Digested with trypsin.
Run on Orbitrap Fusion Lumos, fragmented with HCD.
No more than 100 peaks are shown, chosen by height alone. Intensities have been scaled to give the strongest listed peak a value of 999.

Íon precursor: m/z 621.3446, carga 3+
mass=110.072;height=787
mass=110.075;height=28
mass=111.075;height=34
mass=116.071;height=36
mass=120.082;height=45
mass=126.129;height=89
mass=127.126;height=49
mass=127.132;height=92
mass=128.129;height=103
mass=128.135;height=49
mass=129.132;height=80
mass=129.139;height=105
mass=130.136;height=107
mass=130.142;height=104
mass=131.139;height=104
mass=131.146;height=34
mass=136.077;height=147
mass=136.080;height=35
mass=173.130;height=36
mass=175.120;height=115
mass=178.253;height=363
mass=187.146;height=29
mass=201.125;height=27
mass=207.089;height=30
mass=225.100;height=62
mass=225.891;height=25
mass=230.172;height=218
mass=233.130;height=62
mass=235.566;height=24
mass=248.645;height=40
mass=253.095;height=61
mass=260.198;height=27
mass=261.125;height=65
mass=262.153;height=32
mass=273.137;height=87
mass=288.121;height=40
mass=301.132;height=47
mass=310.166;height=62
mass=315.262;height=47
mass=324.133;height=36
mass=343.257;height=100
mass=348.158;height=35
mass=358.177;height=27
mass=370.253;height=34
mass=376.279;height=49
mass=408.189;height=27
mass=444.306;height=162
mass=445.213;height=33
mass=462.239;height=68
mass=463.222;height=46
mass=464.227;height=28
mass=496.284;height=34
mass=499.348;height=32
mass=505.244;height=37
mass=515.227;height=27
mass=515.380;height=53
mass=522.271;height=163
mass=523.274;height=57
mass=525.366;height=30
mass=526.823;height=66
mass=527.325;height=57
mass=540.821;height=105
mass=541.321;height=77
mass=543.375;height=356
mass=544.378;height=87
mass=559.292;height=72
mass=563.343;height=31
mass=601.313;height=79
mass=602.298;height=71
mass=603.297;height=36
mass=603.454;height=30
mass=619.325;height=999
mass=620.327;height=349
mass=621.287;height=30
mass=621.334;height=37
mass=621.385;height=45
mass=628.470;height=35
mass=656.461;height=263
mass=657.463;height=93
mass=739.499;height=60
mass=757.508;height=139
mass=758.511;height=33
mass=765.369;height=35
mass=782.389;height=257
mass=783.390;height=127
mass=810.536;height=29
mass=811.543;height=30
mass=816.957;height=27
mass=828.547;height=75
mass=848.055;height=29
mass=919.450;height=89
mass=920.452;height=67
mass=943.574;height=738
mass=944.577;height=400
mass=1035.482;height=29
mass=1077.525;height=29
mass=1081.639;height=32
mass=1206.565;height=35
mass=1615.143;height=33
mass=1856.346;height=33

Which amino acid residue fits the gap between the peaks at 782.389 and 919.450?
Measured gap 137.061 versus residue mass 137.059: a match to histidine (H).

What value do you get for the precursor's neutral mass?
In daltons, 1861.012, from (m/z − 1.00728) × 3.

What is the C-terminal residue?
Arginine (R)

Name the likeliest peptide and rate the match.
[+229.1629]-ITVLTADHYPPYSR
Estimated confidence: 0.99
Alternatives: nothing close

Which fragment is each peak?
y1 at 175.120, y2 at 262.153, y4 at 522.271, y5 at 619.325, y5(2+) at 310.166, y6 at 782.389, y7 at 919.450, y10 at 1206.565, b1 at 343.257, b2 at 444.306, b3 at 543.375, b4 at 656.461, b5 at 757.508, b6 at 828.547, b7 at 943.574, b8(2+) at 540.821, y3-NH3 at 408.189, y4-NH3 at 505.244, y5-H2O at 601.313, y5-NH3 at 602.298, y6-NH3 at 765.369, b3-H2O at 525.366, b5-H2O at 739.499, b6-H2O at 810.536, a1 at 315.262, a3 at 515.380, int. TV-CO at 173.130, int. TV at 201.125, int. DH-CO at 225.100, int. YP-CO at 233.130, int. DH at 253.095, int. YP at 261.125, int. HY-CO at 273.137, int. TAD at 288.121, int. HY at 301.132, int. ADH at 324.133, int. PYS at 348.158, int. YPP at 358.177, int. PPYS at 445.213, imm. H at 110.072, imm. Y at 136.077, whole tag at 230.172, tag reporter at 126.129, tag reporter at 127.126, tag reporter at 127.132, tag reporter at 128.129, tag reporter at 128.135, tag reporter at 129.132, tag reporter at 129.139, tag reporter at 130.136, tag reporter at 130.142, tag reporter at 131.139, tag reporter at 131.146, imm. H isotope at 111.075, y4 isotope at 523.274, b8(2+) isotope at 541.321, b3 isotope at 544.378, y5-NH3 isotope at 603.297, y5 isotope at 620.327, y5 2nd isotope at 621.334, b4 isotope at 657.463, b5 isotope at 758.511, y6 isotope at 783.390, y7 isotope at 920.452, b7 isotope at 944.577

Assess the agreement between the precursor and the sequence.
With a calculated m/z of 621.3385, the error comes to +9.8 ppm.

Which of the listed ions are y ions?
y1, y2, y4, y5, y6, y7 and y10.

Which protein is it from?
FAD-dependent pyridine nucleotide-disulphide oxidoreductase (Dhaf_0883, B8FX60), residues 28 to 41.